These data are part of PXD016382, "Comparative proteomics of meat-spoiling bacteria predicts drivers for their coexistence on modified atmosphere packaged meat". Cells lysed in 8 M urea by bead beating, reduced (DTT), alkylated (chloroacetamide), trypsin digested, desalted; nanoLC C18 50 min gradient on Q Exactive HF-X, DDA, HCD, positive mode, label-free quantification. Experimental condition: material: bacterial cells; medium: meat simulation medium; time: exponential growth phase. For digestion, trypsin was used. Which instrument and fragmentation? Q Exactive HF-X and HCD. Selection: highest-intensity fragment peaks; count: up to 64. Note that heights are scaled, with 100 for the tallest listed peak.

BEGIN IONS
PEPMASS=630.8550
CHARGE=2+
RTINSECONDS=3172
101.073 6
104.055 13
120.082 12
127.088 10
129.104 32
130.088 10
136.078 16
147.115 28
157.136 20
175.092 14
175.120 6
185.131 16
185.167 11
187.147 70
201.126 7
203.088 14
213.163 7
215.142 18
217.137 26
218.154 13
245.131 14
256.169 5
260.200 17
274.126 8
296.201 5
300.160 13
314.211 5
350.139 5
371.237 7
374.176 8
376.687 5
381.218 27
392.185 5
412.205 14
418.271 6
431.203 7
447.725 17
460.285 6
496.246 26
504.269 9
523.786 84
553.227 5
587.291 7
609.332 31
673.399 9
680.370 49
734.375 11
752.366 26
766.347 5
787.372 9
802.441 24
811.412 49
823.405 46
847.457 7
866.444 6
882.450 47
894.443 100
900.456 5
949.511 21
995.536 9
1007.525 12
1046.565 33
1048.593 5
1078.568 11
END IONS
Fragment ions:
immonium F 120.082
y(1)-H2O 129.104
y(1)-NH3 130.088
y(1) 147.115
a(2) 187.147
b(2) 215.142
y(2) 260.200
VAE internal 300.160
y(3)-H2O 371.237
PFE internal 374.176
y(4) 460.285
y(9)++ 523.786
PFENV internal 587.291
y(6) 673.399
y(7) 802.441
y(8) 949.511
y(9) 1046.565
Best candidate: TLPFENVAEIK 99%
Chemical formula: C58H93N13O18
Calculated monoisotopic mass: 1259.6762 Da
Precursor mass error: +15.3 ppm
Explained intensity: 34%
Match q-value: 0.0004
Precursor neutral mass: 1259.695 Da
Residues the ladder does not order: T1-L2, N6-V7, A8-E9